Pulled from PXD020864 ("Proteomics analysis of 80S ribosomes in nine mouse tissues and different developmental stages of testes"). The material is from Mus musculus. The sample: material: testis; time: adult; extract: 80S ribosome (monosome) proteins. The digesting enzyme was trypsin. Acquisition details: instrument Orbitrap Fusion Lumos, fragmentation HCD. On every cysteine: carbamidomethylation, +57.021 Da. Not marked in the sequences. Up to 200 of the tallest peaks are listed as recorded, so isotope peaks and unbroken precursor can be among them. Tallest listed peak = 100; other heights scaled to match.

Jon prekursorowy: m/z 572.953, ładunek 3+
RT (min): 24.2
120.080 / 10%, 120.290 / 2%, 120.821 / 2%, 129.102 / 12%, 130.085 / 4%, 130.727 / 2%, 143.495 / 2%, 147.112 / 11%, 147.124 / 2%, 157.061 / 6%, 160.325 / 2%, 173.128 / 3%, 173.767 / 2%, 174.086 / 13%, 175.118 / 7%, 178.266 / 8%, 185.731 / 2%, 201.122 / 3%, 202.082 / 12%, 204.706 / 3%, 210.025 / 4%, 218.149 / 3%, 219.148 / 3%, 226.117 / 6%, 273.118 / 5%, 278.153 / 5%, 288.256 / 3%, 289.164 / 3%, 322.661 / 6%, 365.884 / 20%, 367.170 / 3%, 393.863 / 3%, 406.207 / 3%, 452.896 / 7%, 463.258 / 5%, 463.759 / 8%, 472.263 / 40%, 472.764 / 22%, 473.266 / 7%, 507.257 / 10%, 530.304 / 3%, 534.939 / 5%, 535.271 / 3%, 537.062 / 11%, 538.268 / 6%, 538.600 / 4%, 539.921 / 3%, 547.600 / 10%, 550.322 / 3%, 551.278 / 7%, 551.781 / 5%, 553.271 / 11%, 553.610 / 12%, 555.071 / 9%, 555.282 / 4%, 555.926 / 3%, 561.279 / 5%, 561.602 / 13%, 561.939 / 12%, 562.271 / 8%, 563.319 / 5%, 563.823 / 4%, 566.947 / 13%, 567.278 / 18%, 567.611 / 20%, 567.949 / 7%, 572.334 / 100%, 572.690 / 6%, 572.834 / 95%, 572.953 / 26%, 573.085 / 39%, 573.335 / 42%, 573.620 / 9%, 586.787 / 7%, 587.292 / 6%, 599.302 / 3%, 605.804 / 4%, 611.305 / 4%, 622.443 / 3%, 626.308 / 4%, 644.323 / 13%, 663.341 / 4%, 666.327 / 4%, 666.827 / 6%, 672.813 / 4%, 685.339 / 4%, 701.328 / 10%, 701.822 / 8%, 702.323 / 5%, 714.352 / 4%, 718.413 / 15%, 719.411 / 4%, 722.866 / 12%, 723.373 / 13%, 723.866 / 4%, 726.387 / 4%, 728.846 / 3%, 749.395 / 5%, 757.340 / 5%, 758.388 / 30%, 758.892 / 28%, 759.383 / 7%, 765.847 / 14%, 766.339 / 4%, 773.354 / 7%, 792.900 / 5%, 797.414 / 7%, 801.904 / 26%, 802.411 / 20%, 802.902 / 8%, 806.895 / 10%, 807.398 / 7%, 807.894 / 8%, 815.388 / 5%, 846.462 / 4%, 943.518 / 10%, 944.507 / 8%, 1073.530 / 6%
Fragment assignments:
147.112	y(1)
278.153	y(2)
406.207	y(3)
507.257	y(4)
644.323	y(5)
322.661	y(5)++
773.354	y(6)
666.327	y(11)++
722.866	y(12)++
758.388	y(13)++
801.904	y(14)++
534.939	y(14)+++
202.082	b(2)
273.118	b(3)
726.387	b(7)
797.414	b(8)
944.507	b(9)
1073.530	b(10)
605.804	b(11)++
129.102	y(1)-H2O
130.085	y(1)-NH3
626.308	y(5)-H2O
714.352	y(12)-NH3++
749.395	y(13)-H2O++
792.900	y(14)-H2O++
174.086	a(2)
566.947	precursor-H2O+++
567.278	precursor-NH3+++
572.953	precursor+++
367.170	int. HTQ
120.080	imm. F
535.271	y(14)+++ M+1
567.611	precursor-NH3+++ M+1
567.949	precursor-NH3+++ M+2
666.827	y(11)++ M+1
723.373	y(12)++ M+1
758.892	y(13)++ M+1
802.411	y(14)++ M+1
Likeliest peptide: NSAIRPSAFEHTQMK - 0.99
PTMs: none
Elemental formula: C73H117N23O23S
Monoisotopic mass: 1715.8413 Da
Matched intensity: 33%
Cleavages seen: 12 of 14
Protein's organism: Mus musculus
Precursor neutral mass: 1715.837 Da
Residues the ladder does not order: R5-S7